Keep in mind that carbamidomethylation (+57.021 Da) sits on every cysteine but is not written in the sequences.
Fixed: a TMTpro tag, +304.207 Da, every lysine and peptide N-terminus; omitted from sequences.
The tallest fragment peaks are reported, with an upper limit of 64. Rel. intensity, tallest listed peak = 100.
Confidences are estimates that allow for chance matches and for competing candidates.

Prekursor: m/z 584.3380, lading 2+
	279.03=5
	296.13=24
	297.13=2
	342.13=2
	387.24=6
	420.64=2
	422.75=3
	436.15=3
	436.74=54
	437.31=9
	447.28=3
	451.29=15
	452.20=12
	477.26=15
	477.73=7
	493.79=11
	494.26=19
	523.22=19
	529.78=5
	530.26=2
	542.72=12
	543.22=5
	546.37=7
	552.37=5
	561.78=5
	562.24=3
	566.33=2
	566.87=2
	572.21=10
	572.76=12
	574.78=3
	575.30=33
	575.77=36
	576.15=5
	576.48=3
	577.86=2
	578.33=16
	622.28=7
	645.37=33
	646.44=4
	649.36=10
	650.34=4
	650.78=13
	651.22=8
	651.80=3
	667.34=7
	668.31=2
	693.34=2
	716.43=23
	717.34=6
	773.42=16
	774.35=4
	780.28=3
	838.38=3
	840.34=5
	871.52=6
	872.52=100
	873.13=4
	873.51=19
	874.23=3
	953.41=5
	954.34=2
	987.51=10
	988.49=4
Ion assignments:
296.13  y2
452.20  y4
523.22  y5
622.28  y6
546.37  b2
645.37  b3
716.43  b4
773.42  b5
872.52  b6
279.03  y2-NH3
575.77  precursor-H2O 2+
646.44  b3 M+1
774.35  b5 M+1
Peptide call: QIVAGVNY (very strong)
Modifications: only the fixed ones
Monoisotopic mass: 1166.6620 Da
Mass error: -0.5 ppm
Explained intensity: 42%
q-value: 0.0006
Protein match: Cystatin-C (CST3, O19092)
Position in protein: 81-88
Species: Macaca mulatta
Neutral mass: 1166.661 Da
Termini: one end was not made by the enzyme

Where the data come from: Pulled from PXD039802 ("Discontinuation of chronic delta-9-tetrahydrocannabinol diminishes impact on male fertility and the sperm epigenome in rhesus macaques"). The sample derives from Macaca mulatta. Recorded for this sample: run type: fraction series; material: seminal fluid; mixed conditions: pre-THC, moderate THC, heavy THC and post-discontinuation samples plus pooled reference. Digestion protease: trypsin. The measurements were made on Orbitrap Fusion. Fragment masses are of low resolution, good to about 0.5 m/z.